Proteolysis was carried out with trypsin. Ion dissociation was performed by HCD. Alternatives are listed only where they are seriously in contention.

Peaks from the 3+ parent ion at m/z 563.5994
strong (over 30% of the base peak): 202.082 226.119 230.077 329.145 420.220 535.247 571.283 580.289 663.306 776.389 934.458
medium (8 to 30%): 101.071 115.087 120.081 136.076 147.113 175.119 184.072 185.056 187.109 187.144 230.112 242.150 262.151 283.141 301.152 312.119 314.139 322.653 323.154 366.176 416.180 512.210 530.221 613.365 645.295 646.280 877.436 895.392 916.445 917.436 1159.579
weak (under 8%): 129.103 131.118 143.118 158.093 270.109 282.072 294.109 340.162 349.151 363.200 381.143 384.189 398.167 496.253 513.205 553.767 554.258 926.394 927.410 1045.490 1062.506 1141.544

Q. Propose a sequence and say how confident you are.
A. NDVSNPQGTLQDGTSR, 99%

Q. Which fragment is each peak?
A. 101.07 = immonium Q, 158.09 = y1-NH3, 175.12 = y1, 187.11 = int. VS, 202.08 = a2, 226.12 = int. PQ, 230.08 = b2, 242.15 = int. LQ, 262.15 = y2, 283.14 = int. PQG, 301.15 = a3, 312.12 = b3-NH3, 323.15 = y6-H2O++, 329.15 = b3, 340.16 = int. NPQ, 363.20 = y3, 384.19 = int. PQGT, 398.17 = b4-H2O, 416.18 = b4, 420.22 = y4, 512.21 = b5-H2O, 530.22 = b5, 535.25 = y5, 571.28 = y11-H2O++, 580.29 = y11++, 645.30 = y6-H2O, 646.28 = y6-NH3, 663.31 = y6, 776.39 = y7, 877.44 = y8, 895.39 = b9-H2O, 916.45 = y9-H2O, 917.44 = y9-NH3, 934.46 = y9, 1045.49 = y10-NH3, 1159.58 = y11

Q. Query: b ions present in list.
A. b2, b3, b4 and b5.

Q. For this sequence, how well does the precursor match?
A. The m/z calculates to 563.5993, so the error is +0.1 ppm.

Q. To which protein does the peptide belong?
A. Alcohol dehydrogenase 1A (ADH1A, P07327), residues 115 to 130.

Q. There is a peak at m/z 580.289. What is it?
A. The peak at m/z 580.289 comes from y11++, that is, the last 11 residues (PQGTLQDGTSR), charge 2+.